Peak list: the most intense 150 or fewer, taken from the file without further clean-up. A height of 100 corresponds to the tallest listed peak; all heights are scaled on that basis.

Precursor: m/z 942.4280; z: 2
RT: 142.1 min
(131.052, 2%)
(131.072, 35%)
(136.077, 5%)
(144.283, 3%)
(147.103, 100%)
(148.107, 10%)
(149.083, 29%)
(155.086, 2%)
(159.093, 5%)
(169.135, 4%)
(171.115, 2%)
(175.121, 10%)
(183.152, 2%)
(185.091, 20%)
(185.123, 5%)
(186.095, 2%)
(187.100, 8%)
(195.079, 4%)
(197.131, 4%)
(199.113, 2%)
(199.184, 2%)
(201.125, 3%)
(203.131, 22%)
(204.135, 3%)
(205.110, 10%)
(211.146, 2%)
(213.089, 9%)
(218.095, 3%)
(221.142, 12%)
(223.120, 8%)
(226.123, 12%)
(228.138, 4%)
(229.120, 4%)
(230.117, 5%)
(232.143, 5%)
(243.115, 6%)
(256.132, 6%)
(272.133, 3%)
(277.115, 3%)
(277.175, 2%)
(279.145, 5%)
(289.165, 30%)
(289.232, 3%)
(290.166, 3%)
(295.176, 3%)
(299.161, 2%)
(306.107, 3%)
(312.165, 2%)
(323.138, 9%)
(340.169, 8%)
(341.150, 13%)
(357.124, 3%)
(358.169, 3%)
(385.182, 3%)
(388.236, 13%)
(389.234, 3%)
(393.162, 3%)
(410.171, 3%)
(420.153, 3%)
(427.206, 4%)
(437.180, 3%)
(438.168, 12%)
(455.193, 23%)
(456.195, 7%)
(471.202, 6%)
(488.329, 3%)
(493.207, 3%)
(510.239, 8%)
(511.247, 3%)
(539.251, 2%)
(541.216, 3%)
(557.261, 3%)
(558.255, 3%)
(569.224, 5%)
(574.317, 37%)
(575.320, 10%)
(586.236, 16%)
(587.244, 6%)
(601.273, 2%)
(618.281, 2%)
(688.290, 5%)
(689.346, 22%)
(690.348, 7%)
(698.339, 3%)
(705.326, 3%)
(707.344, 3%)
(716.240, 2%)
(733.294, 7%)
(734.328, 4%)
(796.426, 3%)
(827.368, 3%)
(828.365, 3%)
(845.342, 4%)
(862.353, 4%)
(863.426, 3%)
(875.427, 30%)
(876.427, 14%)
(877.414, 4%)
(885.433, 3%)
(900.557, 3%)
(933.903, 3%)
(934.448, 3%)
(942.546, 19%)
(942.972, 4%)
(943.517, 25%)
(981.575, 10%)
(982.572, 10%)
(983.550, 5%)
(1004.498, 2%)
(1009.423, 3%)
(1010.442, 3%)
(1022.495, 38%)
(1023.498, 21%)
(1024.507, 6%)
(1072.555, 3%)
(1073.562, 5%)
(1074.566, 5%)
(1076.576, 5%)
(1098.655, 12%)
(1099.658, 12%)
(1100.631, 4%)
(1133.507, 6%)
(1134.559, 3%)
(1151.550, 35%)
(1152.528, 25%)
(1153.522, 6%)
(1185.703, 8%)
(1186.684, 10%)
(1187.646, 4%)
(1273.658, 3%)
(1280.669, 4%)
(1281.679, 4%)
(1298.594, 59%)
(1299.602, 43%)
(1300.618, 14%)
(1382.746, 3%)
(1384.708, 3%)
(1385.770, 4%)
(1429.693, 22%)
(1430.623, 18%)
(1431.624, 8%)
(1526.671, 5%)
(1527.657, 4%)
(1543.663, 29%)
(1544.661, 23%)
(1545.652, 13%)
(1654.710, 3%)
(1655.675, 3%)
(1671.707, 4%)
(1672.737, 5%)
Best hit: DPQNMFEFWDWVGGR
Conf.: high
Modifications: none
Formula: C87H114N22O24S
Calculated monoisotopic mass: 1882.8097 Da
Precursor error: +16.8 ppm
Bond coverage: 13 of 14
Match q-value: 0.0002
Protein match: Glucose-6-phosphate isomerase (GPI, P06744)
Location: 259-273
Assignments: 159.093 [Imm-W]; 175.121 [y_1]; 185.091 [a_2]; 186.095 [a_2 isotope]; 195.079 [b_2-H2O]; 213.089 [b_2]; 226.123 [internal PQ]; 232.143 [y_2]; 289.165 [y_3]; 290.166 [y_3 isotope]; 323.138 [b_3-H2O]; 341.150 [b_3]; 388.236 [y_4]; 393.162 [internal NMF]; 437.180 [b_4-H2O]; 438.168 [b_4-NH3]; 455.193 [b_4]; 456.195 [b_4 isotope]; 574.317 [y_5]; 575.320 [y_5 isotope]; 586.236 [b_5]; 587.244 [b_5 isotope]; 618.281 [internal PQNMF]; 689.346 [y_6]; 690.348 [y_6 isotope]; 827.368 [y_13-H2O++]; 862.353 [b_7]; 875.427 [y_7]; 876.427 [y_7 isotope]; 933.903 [p-NH3++]; 1004.498 [y_8-H2O]; 1009.423 [b_8]; 1022.495 [y_8]; 1023.498 [y_8 isotope]; 1024.507 [y_8 2nd isotope]; 1151.550 [y_9]; 1298.594 [y_10]; 1299.602 [y_10 isotope]; 1526.671 [y_12-NH3]; 1654.710 [y_13-NH3]

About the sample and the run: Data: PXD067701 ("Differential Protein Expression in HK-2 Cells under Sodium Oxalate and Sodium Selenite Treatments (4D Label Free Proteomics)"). The sample material stems from Homo sapiens. Sample details: strain: HK-2; material: cells; treatment: sodium oxalate. Protein digestion was performed with trypsin. Setup: Q Exactive, HCD.